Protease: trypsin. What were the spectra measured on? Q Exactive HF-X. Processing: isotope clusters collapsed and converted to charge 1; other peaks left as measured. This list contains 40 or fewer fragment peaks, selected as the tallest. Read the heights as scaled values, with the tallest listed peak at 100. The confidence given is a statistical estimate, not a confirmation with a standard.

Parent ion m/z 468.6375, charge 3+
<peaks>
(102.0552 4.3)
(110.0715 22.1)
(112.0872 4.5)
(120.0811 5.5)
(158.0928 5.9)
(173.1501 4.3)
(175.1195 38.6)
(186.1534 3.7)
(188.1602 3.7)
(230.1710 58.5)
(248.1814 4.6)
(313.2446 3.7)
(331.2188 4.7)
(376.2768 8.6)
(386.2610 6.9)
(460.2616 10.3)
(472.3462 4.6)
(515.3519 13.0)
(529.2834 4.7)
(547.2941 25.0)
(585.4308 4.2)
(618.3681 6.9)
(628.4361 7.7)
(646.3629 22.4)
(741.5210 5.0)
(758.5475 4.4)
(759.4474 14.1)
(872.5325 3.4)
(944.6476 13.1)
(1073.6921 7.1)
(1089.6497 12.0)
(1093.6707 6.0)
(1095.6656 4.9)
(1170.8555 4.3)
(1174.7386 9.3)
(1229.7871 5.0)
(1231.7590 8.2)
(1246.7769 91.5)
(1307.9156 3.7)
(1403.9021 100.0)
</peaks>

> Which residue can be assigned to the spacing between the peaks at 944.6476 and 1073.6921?
The separation is 129.0445, consistent with glutamate (E) at residue mass 129.0426.

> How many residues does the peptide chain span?
It contains 8 residues.

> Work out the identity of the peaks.
  175.1195 y1+ +R
  758.5475 y4+ +LIK(+229.16)
  944.6476 y6+ +SV
  1073.6921 y7+ +E
  331.2188 b1+ +(+229.16)-T
  460.2616 b2+ +E
  547.2941 b3+ +S
  646.3629 b4+ +V
  759.4474 b5+ +L
  872.5325 b6+ +I
  1229.7871 b7+ +K(+229.16)
  158.0928 y1-NH3+
  515.3519 y2-NH3+
  628.4361 y3-NH3+
  741.5210 y4-NH3+
  529.2834 b3-H2O+
  618.3681 a4+
  1403.9021 prec+
  102.0552 imm E
  112.0872 imm R-NH3
  230.1710 intact tag

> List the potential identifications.
1) (+229.16)-TESVLIK(+229.16)R (confidence 99%)